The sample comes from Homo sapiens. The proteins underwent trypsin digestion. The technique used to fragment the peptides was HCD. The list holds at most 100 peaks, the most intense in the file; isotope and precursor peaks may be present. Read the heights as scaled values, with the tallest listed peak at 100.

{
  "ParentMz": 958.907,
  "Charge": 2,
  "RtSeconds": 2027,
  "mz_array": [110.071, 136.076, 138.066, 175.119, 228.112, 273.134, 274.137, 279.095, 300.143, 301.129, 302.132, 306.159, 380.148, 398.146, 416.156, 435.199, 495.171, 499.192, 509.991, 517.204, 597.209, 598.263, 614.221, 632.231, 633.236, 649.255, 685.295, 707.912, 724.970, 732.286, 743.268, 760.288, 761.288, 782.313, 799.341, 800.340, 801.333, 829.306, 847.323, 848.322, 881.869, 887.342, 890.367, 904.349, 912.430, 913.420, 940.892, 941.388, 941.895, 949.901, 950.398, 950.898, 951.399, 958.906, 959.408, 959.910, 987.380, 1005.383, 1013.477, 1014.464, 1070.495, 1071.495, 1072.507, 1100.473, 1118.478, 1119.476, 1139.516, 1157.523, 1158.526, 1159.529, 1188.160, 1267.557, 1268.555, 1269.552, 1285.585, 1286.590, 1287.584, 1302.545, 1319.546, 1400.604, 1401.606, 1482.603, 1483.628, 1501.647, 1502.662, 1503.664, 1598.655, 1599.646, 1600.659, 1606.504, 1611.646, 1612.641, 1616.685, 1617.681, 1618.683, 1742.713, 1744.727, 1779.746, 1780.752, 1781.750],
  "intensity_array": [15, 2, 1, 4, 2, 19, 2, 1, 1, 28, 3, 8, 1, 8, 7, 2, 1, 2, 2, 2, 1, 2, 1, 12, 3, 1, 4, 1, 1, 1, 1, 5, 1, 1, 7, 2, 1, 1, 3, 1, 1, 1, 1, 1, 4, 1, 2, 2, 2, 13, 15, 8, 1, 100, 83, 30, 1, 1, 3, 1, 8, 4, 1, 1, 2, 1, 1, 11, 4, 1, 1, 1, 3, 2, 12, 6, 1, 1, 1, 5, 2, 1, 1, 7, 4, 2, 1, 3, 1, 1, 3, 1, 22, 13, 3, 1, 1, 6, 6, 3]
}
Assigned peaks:
- 110.07: imm H
- 136.08: imm Y
- 175.12: y1
- 273.13: a2
- 274.14: a2 iso1
- 279.10: internal-YD
- 301.13: b2
- 302.13: b2 iso1
- 306.16: y2
- 380.15: internal-YDT
- 398.15: b3-H2O
- 416.16: b3
- 435.20: y3
- 495.17: internal-YDTD
- 499.19: b4-H2O
- 517.20: b4
- 598.26: y4
- 614.22: b5-H2O
- 632.23: b5
- 633.24: b5 iso1
- 685.30: y5
- 743.27: b6-NH3
- 760.29: b6
- 761.29: b6 iso1
- 782.31: y6-NH3
- 799.34: y6
- 800.34: y6 iso1
- 829.31: b7-H2O
- 847.32: b7
- 848.32: b7 iso1
- 881.87: y15-NH3 2+
- 890.37: y15 2+
- 904.35: b8
- 912.43: y7
- 949.90: precursor-H2O 2+
- 950.40: precursor-H2O 2+ iso1
- 950.90: precursor-H2O 2+ iso2
- 951.40: precursor-H2O 2+ iso3
- 958.91: precursor 2+
- 959.41: precursor 2+ iso1
- 959.91: precursor 2+ iso2
- 987.38: b9-H2O
- 1005.38: b9
- 1013.48: y8
- 1070.50: y9
- 1071.50: y9 iso1
- 1072.51: y9 iso2
- 1100.47: b10-H2O
- 1118.48: b10
- 1119.48: b10 iso1
- 1139.52: y10-H2O
- 1157.52: y10
- 1158.53: y10 iso1
- 1159.53: y10 iso2
- 1267.56: y11-H2O
- 1268.56: y11-NH3
- 1269.55: y11-NH3 iso1
- 1285.59: y11
- 1286.59: y11 iso1
- 1287.58: y11 iso2
- 1319.55: b12
- 1400.60: y12
- 1401.61: y12 iso1
- 1482.60: b13
- 1483.63: y13-H2O
- 1501.65: y13
- 1502.66: y13 iso1
- 1503.66: y13 iso2
- 1598.66: y14-H2O
- 1599.65: y14-NH3
- 1600.66: y14-NH3 iso1
- 1611.65: b14
- 1612.64: b14 iso1
- 1616.69: y14
- 1617.68: y14 iso1
- 1618.68: y14 iso2
- 1742.71: b15
- 1779.75: y15
- 1780.75: y15 iso1
- 1781.75: y15 iso2
Putative IDs: {"HYDTDQSGTINSYEMR": "high, 99%"}
Modified residues: none | Monoisotopic mass: 1915.8007 Da | Protein match: Calpain-3 (CAPN3, P20807) | Organism: Homo sapiens | Precursor neutral mass: 1915.799 Da | Residues the ladder does not order: none